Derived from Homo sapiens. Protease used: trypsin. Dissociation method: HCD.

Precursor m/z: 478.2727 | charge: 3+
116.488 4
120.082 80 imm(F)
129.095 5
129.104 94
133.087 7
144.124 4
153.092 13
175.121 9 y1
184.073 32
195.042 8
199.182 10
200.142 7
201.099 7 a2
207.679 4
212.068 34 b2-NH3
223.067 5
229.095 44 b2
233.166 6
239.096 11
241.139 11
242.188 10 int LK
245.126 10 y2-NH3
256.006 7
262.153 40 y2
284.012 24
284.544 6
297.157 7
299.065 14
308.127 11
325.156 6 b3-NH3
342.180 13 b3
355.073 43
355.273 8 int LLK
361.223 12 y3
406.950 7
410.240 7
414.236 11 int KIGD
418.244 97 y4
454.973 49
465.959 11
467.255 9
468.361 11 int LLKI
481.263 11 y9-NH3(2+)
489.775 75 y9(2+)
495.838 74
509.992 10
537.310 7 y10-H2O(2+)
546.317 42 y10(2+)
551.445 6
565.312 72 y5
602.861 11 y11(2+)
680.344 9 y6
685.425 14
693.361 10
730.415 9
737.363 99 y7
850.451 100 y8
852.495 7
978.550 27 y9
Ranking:
* NNLLKIGDFGVSR, 0.99
Modified residues: none
Theoretical neutral mass: 1431.7834 Da
Mass error: +9.0 ppm
Share of listed intensity explained: 61%
Cleavages seen: 11 of 12
Stretches of unproven order: none